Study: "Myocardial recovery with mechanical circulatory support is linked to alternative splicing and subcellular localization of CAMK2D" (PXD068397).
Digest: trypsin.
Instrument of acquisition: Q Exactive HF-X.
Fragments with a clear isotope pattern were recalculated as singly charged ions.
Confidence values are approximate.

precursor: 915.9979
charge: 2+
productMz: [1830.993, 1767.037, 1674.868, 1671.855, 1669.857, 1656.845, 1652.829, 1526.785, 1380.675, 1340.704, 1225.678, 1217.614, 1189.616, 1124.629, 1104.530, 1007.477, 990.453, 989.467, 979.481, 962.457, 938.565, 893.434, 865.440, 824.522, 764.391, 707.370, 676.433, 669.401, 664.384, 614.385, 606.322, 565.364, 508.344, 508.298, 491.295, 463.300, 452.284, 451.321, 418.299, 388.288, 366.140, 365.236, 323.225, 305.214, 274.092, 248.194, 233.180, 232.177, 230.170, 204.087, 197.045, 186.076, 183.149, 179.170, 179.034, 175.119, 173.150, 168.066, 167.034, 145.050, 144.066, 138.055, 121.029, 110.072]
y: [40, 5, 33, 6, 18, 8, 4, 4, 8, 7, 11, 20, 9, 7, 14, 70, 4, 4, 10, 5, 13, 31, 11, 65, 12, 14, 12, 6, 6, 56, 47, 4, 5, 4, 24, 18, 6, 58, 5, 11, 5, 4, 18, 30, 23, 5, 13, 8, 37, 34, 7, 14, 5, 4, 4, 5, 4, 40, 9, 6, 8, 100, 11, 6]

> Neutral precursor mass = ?
Neutral mass: 1829.981 Da; formula: (m/z − 1.00728) × 2.

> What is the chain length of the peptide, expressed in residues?
Length: 10 residues.

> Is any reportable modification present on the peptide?
Yes: a TMTpro tag on the N-terminus and a TMTpro tag on K10.

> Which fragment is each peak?
intact tag 305.214, y1 451.321, a1 463.300, b1 491.295, b2 606.322, y2 614.385, b3 707.370, b4 764.391, y4 824.522, a5 865.440, b5 893.434, y5 938.565, a6 979.481, b6-H2O 989.467, b6-NH3 990.453, b6 1007.477, b7 1104.530, y7 1124.629, a8 1189.616, b8 1217.614, y8 1225.678, y9 1340.704, b9 1380.675, parent 1830.993

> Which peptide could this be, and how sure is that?
[TMTpro]-WDTGENPIYK[TMTpro]
Estimated probability: 0.99

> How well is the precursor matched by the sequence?
Taking 915.9977 as the calculated m/z, the error equals +0.2 ppm.